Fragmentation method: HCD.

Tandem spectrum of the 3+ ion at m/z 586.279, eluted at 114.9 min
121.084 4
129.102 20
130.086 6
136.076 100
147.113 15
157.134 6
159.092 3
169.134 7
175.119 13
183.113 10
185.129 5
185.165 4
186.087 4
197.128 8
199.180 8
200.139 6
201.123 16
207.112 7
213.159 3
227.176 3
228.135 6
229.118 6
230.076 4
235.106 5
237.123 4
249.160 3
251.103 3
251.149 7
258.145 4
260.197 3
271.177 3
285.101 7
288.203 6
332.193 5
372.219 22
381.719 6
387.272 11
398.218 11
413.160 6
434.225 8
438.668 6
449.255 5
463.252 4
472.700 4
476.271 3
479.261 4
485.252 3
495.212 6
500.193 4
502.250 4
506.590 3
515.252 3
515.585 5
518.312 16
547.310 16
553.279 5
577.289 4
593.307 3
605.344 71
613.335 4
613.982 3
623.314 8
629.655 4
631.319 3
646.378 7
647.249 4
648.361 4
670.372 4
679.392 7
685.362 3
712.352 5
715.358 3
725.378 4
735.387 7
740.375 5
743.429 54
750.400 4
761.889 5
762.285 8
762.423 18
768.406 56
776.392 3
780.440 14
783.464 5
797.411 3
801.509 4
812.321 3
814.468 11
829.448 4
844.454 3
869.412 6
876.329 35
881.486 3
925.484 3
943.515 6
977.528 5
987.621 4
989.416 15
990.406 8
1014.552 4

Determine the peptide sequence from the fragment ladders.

The precursor's neutral mass is 1755.815 Da, given m/z 586.279 and charge 3+.

Stepping through the y ions from the C-terminus, beginning from water plus a proton (19.018):
y1 175.119: +156.101 = R
y2 288.203: +113.084 = L/I
y3 387.272: +99.069 = V
y4 518.312: +131.040 = M
y5 605.344: +87.032 = S
y6 768.406: +163.062 = Y
y7 881.486: +113.080 = L/I
From the last y ion to the whole peptide (MH+): 875.34 = a stretch that the mass alone does not identify

b series (read from the N-terminus; start 1.007, a proton):
b2 285.101: +284.094 = possibly H + M(+15.99)
b3 413.160: +128.059 = Q
b4 500.193: +87.033 = S
b6 762.285: +262.092 = possibly D + F, or M + M
b7 876.329: +114.044 = N
b8 989.416: +113.087 = L/I

From these steps alone: [gap 284.094]QS[gap 262.092]NLYSMVLR. Any L could be I.

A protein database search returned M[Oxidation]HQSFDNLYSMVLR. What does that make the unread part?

284.094 Da is M[Oxidation]H, whose residues add up to 284.094.
262.092 Da is FD, whose residues add up to 262.095.
Its calculated mass is 1755.807 Da, and the precursor gives 1755.815.

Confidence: confident
Fragment matches: imm Y 136.076, y1 175.119, VL-CO internal 185.165, NL-CO internal 200.139, SF-CO internal 207.112, VL internal 213.159, NL internal 228.135, DN internal 230.076, SF internal 235.106, YS internal 251.103, y4-NH3++ 251.149, y2-NH3 271.177, b2 285.101, y2 288.203, y3 387.272, b3 413.160, b7++ 438.668, b8++ 495.212, b4 500.193, y4 518.312, y5 605.344, y6-H2O 750.400, b6 762.285, y6 768.406, b7 876.329, y7 881.486, y8-H2O 977.528, b8 989.416